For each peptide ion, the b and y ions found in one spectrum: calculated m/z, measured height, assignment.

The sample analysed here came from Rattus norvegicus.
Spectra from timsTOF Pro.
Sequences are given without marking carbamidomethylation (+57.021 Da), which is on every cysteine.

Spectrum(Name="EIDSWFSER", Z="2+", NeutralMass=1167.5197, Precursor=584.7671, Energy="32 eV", mass_to_charge=[391.194,538.262,724.341,778.341,811.373,926.400,1039.484], abundance=[520,999,451,506,742,825,555], ann=["y3","y4","y5","b6","y6","y7","y8"])

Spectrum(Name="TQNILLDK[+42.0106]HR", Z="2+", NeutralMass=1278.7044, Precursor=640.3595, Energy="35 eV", mass_to_charge=[230.114,312.178,344.156,457.241,482.283,570.325,597.310,683.409,710.394,823.478,936.562,1050.605], abundance=[428,588,772,814,613,378,688,369,353,915,437,999], ann=["b2","y2","b3","b4","y3","b5","y4","b6","y5","y6","y7","y8"])

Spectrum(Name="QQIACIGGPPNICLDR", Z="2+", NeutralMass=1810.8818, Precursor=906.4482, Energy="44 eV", mass_to_charge=[257.124,290.146,370.208,403.230,441.246,563.261,601.276,676.345,714.360,771.382,790.388,828.403,887.440,984.493,1041.515,1098.536,1211.620], abundance=[776,999,638,85,622,761,69,607,446,500,438,515,699,815,369,461,77], ann=["b2","y2","b3","y3","b4","y4","b5","y5","b6","b7","y6","b8","y7","y8","y9","y10","y11"])

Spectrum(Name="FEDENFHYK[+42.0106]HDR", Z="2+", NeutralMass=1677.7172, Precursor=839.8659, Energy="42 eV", mass_to_charge=[277.118,392.145,427.205,521.188,597.310,635.231,760.374,782.299,897.433,919.358,1044.501,1158.544,1252.527,1287.587,1402.613], abundance=[524,467,942,798,459,524,419,177,701,330,548,999,467,370,250], ann=["b2","b3","y3","b4","y4","b5","y5","b6","y6","b7","y7","y8","b9","y9","y10"])

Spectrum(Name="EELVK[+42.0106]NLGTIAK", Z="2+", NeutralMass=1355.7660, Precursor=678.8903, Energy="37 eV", mass_to_charge=[218.150,259.092,331.234,372.177,432.282,471.245,489.303,602.387,641.350,716.430,755.393,868.477,886.536,985.604,1026.547,1098.688], abundance=[456,325,337,714,353,254,297,599,95,999,174,99,809,297,87,250], ann=["y2","b2","y3","b3","y4","b4","y5","y6","b5","y7","b6","b7","y8","y9","b9","y10"])

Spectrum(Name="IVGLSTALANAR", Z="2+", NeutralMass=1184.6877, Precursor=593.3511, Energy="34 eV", mass_to_charge=[360.199,431.236,544.320,615.357,803.437,916.521,940.546,973.543,1072.611], abundance=[840,999,463,840,597,366,731,658,901], ann=["y3","y4","y5","y6","y8","y9","b10","y10","y11"])

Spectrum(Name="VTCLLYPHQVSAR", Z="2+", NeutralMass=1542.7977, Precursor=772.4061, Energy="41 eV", mass_to_charge=[361.154,432.257,474.238,560.315,587.322,697.374,750.385,794.427,957.490,1070.574,1183.658,1343.689], abundance=[988,550,494,662,606,101,853,999,685,674,415,326], ann=["b3","y4","b4","y5","b5","y6","b6","y7","y8","y9","y10","y11"])

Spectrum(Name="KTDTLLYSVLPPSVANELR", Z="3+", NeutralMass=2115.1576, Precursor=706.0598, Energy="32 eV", mass_to_charge=[288.203,418.232,443.243,461.748,491.769,511.282,548.311,559.309,602.326,616.350,672.393,788.426,835.456,885.479,886.501,922.488,982.532,1021.556,1095.616,1134.641,1281.716], abundance=[524,815,886,652,999,376,758,687,213,425,482,276,404,333,460,390,617,425,156,298,170], ann=["y2","b7^2+","y8^2+","b8^2+","y9^2+","b9^2+","y10^2+","b5","y5","b11^2+","b6","y7","b7","y8","y16^2+","b8","y9","b9","y10","b10","y12"])

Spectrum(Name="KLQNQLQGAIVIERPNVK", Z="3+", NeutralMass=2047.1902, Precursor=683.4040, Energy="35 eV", mass_to_charge=[370.245,455.759,457.277,477.790,491.277,534.332,547.819,598.362,612.346,613.378,662.391,725.430,742.421,853.489,855.505,904.013,910.510,951.550,954.573,960.555,981.548,1067.657,1094.632,1193.700,1195.716], abundance=[309,602,294,749,419,551,551,580,838,845,507,646,999,558,742,529,404,551,404,353,566,382,162,507,353], ann=["b3","b8^2+","y4","y8^2+","b9^2+","y9^2+","b10^2+","y11^2+","b5","y5","y12^2+","b6","y6","b7","y7","y16^2+","b8","b17^2+","y8","y17^2+","b9","y9","b10","b11","y11"])

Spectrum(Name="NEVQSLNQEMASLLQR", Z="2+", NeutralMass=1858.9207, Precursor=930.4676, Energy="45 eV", mass_to_charge=[244.093,303.178,343.161,416.262,471.220,529.346,558.252,616.378,671.336,687.415,785.379,818.455,913.437,947.498,1042.480,1075.556,1173.521,1189.599,1244.558,1302.683,1389.715,1517.774,1616.842], abundance=[462,381,787,756,481,343,62,999,319,425,562,768,699,506,175,356,69,225,87,144,293,244,306], ann=["b2","y2","b3","y3","b4","y4","b5","y5","b6","y6","b7","y7","b8","y8","b9","y9","b10","y10","b11","y11","y12","y13","y14"])

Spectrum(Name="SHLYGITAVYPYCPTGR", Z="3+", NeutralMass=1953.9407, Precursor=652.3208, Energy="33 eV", mass_to_charge=[333.188,338.182,386.703,422.222,425.697,430.241,471.756,501.246,507.229,553.287,558.267,590.271,592.282,601.814,671.351,753.335,772.399,843.436,850.388,942.504,1013.451,1105.568,1112.519,1183.557], abundance=[200,161,431,210,407,471,255,161,289,240,200,289,164,155,231,255,216,531,999,213,121,30,146,176], ann=["y3","b3","b7^2+","b8^2+","y7^2+","y4","b9^2+","b4","y8^2+","b10^2+","b5","y5","y10^2+","b11^2+","b6","y6","b7","b8","y7","b9","y8","b10","y9","y10"])

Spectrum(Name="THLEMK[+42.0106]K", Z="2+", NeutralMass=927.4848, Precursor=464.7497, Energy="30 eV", mass_to_charge=[239.114,317.218,352.198,448.259,481.241,577.301,612.281,690.385,782.387,827.444], abundance=[189,217,110,425,223,999,165,745,112,131], ann=["b2","y2","b3","y3","b4","y4","b5","y5","b6","y6"])

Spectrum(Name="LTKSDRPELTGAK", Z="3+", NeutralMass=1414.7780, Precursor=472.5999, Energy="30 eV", mass_to_charge=[275.171,376.219,464.248,489.303,537.283,599.825,601.330,635.344,651.854,715.398,798.447,871.500,927.489,986.527,1073.559,1141.621,1198.643,1201.654], abundance=[201,201,173,162,600,242,999,124,510,116,70,155,64,178,193,67,124,134], ann=["y3","y4","b8^2+","y5","y10^2+","b11^2+","y11^2+","b12^2+","y12^2+","y7","b7","y8","b8","y9","y10","b10","b11","y11"])

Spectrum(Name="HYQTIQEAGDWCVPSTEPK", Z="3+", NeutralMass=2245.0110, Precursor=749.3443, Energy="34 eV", mass_to_charge=[301.130,386.193,429.188,450.714,459.223,474.256,530.236,552.263,561.288,572.257,643.320,658.341,665.297,673.806,745.312,757.409,771.378,794.846,802.357,843.372,858.898,900.421,917.440,971.458,973.452,1028.480,1103.519,1143.506,1218.546,1275.567,1329.586,1475.647], abundance=[209,378,252,552,513,178,287,430,261,304,378,999,278,221,261,608,239,330,252,165,235,239,434,217,265,261,469,365,213,169,152,195], ann=["b2","b6^2+","b3","b7^2+","y8^2+","y4","b4","y9^2+","y5","b10^2+","b5","y6","b11^2+","y12^2+","b12^2+","y7","b6","b13^2+","y14^2+","b14^2+","y15^2+","b7","y8","b8","y17^2+","b9","y9","b10","y10","y11","b11","y13"])